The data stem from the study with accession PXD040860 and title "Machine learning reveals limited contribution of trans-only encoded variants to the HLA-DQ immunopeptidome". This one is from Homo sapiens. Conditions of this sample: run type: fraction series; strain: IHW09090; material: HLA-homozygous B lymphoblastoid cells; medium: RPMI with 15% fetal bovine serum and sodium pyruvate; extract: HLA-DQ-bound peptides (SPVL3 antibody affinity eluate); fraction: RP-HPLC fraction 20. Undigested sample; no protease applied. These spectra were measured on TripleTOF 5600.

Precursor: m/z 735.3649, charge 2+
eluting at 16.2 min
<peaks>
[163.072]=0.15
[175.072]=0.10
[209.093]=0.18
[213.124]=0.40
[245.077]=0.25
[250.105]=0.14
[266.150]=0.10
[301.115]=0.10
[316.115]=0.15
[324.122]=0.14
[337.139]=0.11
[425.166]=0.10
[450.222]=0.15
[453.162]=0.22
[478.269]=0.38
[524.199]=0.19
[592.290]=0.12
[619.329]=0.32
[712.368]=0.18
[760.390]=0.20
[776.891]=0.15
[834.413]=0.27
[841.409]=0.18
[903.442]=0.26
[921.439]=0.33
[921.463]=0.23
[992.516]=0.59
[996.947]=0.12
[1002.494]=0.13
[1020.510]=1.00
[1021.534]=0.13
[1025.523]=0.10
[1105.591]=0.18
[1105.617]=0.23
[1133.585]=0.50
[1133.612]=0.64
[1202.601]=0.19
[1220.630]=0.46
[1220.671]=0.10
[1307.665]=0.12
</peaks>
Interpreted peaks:
y2 +SG: 163.07
y3 +S: 250.11
y4 +S: 337.14
y5 +L: 450.22
b5: 592.29
b7 +IE: 834.41
b8 +S: 921.44
b9 +V: 1020.51
b10 +L: 1133.59
b11 +S: 1220.63
b12 +S: 1307.67
b8-H2O: 903.44
b9-H2O: 1002.49
a9: 992.52
int. SS: 175.07
Sequence: TGNYRIESVLSSSG, confident, 99%
Modified residues: none
Elemental formula: C61H100N18O24
Monoisotopic mass: 1468.7158 Da
Mass error: -0.4 ppm
Backbone bonds with an ion: 7 of 13
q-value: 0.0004
Source protein: Ganglioside GM2 activator (GM2A, P17900)
Protein's organism: Homo sapiens
Stretches of unproven order: T1-R5, I6-E7, S13-G14